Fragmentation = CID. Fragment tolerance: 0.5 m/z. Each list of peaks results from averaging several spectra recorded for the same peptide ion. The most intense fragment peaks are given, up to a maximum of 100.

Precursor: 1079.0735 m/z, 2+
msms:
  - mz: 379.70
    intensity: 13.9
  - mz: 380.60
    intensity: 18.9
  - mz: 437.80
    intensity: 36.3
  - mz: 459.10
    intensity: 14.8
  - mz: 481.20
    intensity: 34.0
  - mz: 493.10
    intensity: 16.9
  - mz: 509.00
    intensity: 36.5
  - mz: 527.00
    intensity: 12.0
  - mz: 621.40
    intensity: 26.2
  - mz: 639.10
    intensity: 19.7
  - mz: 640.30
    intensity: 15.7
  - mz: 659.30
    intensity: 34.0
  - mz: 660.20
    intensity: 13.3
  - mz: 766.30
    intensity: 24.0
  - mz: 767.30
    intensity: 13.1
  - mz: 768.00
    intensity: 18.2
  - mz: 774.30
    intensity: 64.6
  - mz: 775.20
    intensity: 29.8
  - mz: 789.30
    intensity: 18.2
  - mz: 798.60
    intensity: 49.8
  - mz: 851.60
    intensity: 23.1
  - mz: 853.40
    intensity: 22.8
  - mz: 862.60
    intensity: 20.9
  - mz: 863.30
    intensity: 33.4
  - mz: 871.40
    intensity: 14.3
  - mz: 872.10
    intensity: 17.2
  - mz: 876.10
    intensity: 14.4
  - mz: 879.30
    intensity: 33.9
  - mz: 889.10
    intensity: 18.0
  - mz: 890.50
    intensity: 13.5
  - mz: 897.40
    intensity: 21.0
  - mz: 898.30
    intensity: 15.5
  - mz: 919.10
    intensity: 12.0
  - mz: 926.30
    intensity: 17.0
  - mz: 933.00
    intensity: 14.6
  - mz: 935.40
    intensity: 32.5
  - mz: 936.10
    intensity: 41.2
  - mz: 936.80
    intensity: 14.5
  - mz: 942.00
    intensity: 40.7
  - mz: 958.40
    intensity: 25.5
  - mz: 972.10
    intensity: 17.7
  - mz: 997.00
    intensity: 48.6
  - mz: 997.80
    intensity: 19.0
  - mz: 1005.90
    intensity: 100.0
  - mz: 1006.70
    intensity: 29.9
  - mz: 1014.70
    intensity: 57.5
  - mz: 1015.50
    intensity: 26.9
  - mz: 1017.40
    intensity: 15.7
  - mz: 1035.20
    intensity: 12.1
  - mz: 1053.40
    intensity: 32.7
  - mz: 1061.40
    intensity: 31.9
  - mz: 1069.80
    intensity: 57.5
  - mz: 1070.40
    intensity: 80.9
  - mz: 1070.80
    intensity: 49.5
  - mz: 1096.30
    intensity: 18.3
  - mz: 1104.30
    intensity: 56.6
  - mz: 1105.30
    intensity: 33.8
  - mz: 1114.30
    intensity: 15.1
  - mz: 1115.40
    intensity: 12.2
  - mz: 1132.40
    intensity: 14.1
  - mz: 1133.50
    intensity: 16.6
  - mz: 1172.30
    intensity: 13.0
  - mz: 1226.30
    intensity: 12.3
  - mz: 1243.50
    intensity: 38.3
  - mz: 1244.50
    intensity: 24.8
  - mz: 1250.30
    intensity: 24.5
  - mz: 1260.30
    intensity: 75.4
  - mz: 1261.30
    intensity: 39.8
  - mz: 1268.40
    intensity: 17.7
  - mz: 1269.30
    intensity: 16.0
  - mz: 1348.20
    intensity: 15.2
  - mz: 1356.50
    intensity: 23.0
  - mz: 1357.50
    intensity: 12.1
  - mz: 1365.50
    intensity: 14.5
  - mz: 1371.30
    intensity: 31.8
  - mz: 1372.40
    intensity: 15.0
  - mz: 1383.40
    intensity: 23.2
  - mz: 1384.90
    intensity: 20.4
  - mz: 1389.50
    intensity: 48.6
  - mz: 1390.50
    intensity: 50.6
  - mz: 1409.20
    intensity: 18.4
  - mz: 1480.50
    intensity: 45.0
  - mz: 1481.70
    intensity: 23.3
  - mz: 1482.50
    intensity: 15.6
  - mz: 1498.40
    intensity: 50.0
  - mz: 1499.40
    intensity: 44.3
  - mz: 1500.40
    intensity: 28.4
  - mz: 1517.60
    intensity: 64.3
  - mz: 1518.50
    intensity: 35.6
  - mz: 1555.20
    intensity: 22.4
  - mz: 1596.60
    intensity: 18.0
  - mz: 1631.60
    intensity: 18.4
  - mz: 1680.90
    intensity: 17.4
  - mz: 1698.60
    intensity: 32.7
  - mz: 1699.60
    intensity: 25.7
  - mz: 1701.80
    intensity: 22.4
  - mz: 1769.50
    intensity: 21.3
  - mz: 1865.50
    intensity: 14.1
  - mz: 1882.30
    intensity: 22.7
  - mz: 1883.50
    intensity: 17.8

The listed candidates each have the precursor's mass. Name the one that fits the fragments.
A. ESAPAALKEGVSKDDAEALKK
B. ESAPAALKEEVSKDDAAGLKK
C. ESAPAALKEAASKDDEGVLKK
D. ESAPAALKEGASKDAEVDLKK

A. Matched b and y ions stand at 25 for A, 14 for B, 14 for C and 15 for D.

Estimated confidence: confident, 99%
Peak annotations:
* 459.10 = y4+
* 659.30 = y6+
* 774.30 = y7+
* 889.10 = y8+
* 1017.40 = y9+
* 1104.30 = y10+
* 1260.30 = y12+
* 1389.50 = y13+
* 1517.60 = y14+
* 1701.80 = y16+
* 851.60 = y16++
* 935.40 = y18++
* 1014.70 = y20++
* 527.00 = b6+
* 768.00 = b8+
* 897.40 = b9+
* 1053.40 = b11+
* 1268.40 = b13+
* 1383.40 = b14+
* 1498.40 = b15+
* 1698.60 = b17+
* 1769.50 = b18+
* 942.00 = b19++
* 509.00 = b6-H2O+
* 879.30 = b9-H2O+
* 1365.50 = b14-H2O+
* 1480.50 = b15-H2O+
* 926.30 = a10+ or y18-H2O++
* 1069.80 = precursor-H2O++
* 660.20 = y6+ M+1
* 775.20 = y7+ M+1
* 898.30 = b9+ M+1
* 1105.30 = y10+ M+1
* 1261.30 = y12+ M+1
* 1269.30 = b13+ M+1
* 1390.50 = y13+ M+1
* 1481.70 = b15-H2O+ M+1
* 1499.40 = b15+ M+1
* 1518.50 = y14+ M+1
* 1699.60 = b17+ M+1